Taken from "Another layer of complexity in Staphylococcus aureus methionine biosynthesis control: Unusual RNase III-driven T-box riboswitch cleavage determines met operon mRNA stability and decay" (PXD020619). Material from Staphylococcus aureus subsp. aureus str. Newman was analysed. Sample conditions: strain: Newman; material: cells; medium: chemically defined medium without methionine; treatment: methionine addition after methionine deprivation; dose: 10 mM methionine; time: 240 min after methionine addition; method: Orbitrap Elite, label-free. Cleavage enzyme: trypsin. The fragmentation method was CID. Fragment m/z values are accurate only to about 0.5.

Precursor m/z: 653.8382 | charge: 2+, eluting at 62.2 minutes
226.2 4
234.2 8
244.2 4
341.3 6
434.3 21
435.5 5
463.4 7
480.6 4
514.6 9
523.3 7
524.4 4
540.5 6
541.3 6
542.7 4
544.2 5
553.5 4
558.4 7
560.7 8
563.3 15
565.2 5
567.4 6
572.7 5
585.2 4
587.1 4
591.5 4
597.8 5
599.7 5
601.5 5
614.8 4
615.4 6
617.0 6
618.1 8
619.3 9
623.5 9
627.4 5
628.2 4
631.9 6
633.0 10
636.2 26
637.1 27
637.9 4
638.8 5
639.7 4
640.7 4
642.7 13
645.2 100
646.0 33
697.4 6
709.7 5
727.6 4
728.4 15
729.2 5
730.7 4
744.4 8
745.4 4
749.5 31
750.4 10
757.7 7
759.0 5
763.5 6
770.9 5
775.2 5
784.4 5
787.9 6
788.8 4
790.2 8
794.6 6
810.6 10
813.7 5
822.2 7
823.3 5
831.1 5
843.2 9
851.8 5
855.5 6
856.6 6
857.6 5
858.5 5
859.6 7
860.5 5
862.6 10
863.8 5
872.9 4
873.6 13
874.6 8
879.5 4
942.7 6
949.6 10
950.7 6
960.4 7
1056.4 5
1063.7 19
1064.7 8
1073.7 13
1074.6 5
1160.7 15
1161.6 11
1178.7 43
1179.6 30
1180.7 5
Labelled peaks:
* 645.2 = parent-H2O^2
* 1178.7 = y10
* 749.5 = y6
* 1179.6 = y10 iso1
* 434.3 = y4
* 1063.7 = y9
* 1160.7 = b10
* 563.3 = y5
* 873.6 = b7
* 1073.7 = b9
* 750.4 = y6 iso1
* 862.6 = y7
* 949.6 = y8
* 1064.7 = y9 iso1
* 234.2 = y2
* 744.4 = b6
* 874.6 = b7 iso1
* 558.4 = b5
* 540.5 = b5-H2O
* 855.5 = b7-H2O
* 341.3 = b3-NH3
* 950.7 = y8 iso1
* 1074.6 = b9 iso1
* 435.5 = y4 iso1
* 863.8 = y7 iso1
* 745.4 = b6 iso1
* 226.2 = b2-H2O
* 244.2 = b2
Best hit: KDNSLWESLSK
Posterior probability: 0.99
Modified residues: none
Molecular formula: C57H91N15O20
Mass error: +4.1 ppm
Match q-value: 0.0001
Order not fixed by the main ion series: S8-L9